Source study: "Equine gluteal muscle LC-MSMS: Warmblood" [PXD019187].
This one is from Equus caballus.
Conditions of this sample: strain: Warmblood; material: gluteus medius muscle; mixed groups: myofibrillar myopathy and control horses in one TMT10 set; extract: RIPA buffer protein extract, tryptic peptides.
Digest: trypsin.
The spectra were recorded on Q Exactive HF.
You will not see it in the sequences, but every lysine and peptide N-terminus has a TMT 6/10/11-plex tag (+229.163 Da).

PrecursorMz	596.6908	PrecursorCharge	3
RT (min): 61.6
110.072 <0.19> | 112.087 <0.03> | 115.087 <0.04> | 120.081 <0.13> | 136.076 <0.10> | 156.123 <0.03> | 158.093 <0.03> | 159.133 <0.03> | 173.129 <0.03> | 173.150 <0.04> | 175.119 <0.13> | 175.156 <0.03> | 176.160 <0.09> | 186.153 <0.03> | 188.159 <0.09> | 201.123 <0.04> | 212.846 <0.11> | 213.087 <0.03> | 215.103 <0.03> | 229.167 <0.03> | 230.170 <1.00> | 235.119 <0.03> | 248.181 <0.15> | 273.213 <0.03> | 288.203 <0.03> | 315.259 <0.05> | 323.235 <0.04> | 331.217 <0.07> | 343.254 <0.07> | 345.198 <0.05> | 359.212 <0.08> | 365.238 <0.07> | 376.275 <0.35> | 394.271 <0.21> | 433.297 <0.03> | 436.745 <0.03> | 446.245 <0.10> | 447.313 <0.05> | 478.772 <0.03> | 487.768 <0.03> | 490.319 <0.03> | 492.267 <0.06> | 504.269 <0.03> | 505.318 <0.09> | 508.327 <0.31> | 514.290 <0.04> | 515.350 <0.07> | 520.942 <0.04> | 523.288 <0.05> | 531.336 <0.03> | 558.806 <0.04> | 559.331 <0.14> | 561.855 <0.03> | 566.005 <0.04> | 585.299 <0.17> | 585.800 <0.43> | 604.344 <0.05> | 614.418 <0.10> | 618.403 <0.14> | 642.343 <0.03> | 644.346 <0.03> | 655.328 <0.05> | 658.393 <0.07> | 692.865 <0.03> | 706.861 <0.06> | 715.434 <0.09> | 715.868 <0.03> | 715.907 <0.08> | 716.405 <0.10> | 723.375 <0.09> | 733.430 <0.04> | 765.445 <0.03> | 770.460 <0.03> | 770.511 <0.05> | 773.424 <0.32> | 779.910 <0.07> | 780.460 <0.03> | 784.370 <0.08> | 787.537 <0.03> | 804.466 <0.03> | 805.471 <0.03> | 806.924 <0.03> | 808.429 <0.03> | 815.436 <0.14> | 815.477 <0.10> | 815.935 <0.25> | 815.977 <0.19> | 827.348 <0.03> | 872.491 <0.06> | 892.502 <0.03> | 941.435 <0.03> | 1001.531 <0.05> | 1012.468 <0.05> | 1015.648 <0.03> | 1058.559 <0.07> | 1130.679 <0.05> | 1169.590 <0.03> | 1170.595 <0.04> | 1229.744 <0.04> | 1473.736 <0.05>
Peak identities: {"y1": 376.275, "y5": 787.537, "y5++": 394.271, "y7": 1015.648, "y7++": 508.327, "y8": 1130.679, "y9": 1229.744, "y11++": 715.434, "b1": 359.212, "b2": 446.245, "b3": 559.331, "b4": 658.393, "b5": 773.424, "b6": 872.491, "b7": 1001.531, "b8": 1058.559, "y2-NH3": 515.350, "y3-NH3": 614.418, "y5-NH3": 770.511, "a1": 331.217, "a3": 531.336, "R-NH3 immonium": 112.087, "cleaved tag": 230.170}
First choice: ESIVDVEGVVRK
ID confidence: firm, 99%
Next best: -
Chemical formula: C73[13C]8H140N18[15N]2O24; Calculated mass: 1787.0558 Da; Matched intensity: 40%; Bond coverage: 9 of 11; Neutral mass: 1787.051 Da; Residues whose order the peaks leave open: V9-R11